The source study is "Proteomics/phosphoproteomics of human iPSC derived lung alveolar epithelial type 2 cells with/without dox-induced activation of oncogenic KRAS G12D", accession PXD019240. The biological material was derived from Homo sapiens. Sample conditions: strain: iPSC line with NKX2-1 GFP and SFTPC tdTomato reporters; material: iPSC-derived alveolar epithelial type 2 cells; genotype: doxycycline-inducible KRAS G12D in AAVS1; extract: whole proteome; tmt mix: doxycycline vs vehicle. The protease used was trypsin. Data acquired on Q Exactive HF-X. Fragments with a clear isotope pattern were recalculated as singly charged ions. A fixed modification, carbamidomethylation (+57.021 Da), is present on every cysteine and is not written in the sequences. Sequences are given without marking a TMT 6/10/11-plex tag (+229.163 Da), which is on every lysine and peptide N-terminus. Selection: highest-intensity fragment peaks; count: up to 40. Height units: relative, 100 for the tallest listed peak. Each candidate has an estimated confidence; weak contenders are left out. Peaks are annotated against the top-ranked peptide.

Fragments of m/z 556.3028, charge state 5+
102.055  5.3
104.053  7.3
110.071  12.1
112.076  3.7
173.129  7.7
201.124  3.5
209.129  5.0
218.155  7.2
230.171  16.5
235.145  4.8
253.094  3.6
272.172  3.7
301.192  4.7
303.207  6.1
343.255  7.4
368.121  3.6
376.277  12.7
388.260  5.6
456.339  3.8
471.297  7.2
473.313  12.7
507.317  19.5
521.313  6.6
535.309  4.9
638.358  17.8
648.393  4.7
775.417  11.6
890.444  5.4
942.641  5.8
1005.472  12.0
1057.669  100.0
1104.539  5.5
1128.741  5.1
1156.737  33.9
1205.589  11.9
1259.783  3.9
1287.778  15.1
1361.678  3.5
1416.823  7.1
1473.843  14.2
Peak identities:
376.277 y1 +K
507.317 y2 +M
638.358 y3 +M
775.417 y4 +H
890.444 y5 +D
1005.472 y6 +D
1104.539 y7 +V
1205.589 y8 +T
1361.678 y10 +GV
343.255 b1 +I
456.339 b2 +I
942.641 b4 +EK
1057.669 b5 +D
1156.737 b6 +V
1287.778 b7 +M
1416.823 b8 +E
1473.843 b9 +G
1128.741 a6
1259.783 a7
173.129 VT-CO internal
201.124 VT internal
253.094 DH internal
368.121 DDH internal
102.055 immonium E
104.053 immonium M
110.071 immonium H
230.171 cleaved tag
Proposed sequence: IIEKDVMEGVTVDDHMMK (0.99)
PTMs: only the fixed ones | Calculated mass: 2776.4782 Da | Precursor mass error: -0.2 ppm | Cleavages seen: 16 of 17 | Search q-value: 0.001 | Organism: Homo sapiens | Precursor neutral mass: 2776.478 Da | Order taken from the database: E3-K4